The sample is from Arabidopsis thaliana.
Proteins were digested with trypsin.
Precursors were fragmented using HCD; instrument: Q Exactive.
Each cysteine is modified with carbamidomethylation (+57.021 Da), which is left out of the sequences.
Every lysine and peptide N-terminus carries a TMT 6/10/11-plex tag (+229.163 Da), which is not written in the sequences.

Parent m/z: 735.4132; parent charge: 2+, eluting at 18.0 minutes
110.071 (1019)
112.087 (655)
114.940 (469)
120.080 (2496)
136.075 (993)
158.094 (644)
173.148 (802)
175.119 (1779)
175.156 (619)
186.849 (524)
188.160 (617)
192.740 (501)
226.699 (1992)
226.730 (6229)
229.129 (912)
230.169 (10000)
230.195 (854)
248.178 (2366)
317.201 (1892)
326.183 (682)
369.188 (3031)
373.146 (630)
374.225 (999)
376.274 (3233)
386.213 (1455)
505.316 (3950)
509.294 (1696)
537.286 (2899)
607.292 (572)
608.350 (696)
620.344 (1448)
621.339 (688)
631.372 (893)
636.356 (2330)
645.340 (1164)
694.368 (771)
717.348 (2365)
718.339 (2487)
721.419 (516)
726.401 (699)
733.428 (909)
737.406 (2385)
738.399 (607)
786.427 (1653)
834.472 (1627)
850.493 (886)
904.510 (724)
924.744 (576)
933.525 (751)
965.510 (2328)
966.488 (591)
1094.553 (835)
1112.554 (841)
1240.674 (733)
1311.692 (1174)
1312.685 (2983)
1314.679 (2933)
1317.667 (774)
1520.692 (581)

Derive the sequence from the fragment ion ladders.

Precursor m/z 735.4132 at 2+ works out to 1468.812 Da neutral mass.

Stepping through the y ions from the C-terminus, beginning from water plus a proton (19.018):
y1 376.274: +357.256 = K(+229.16)
y2 505.316: +129.042 = E
y3 620.344: +115.028 = D
y4 733.428: +113.084 = L/I
y5 834.472: +101.044 = T
MH+ - last y ion: 635.35 = a stretch that the mass alone does not identify

b series, N-terminal end first, starting from the mass of a proton (1.007):
b1 317.201: +316.194 = S with the terminal +229.16
b2 374.225: +57.024 = G
b3 537.286: +163.061 = Y
b4 636.356: +99.070 = V
b5 737.406: +101.050 = T
b6 850.493: +113.087 = L/I
b7 965.510: +115.017 = D
b8 1094.553: +129.043 = E
The whole peptide (MH+ - H2O) lies 357.26 above the last b ion, matching K(+229.16)

The spectrum matches SGYVTIDEK, whose calculated mass is 1468.818 Da. The ladders do not distinguish L from I.

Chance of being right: 0.99
What each peak is: Imm-Y at 136.075, tag ion at 230.169, b1 at 317.201, b2 at 374.225, y1 at 376.274, y2 at 505.316, a3 at 509.294, b3 at 537.286, a4 at 608.350, y3 at 620.344, y3+i at 621.339, b4 at 636.356, precursor-18^2 at 726.401, y4 at 733.428, b5 at 737.406, b5+i at 738.399, y5 at 834.472, b6 at 850.493, b7 at 965.510, b8 at 1094.553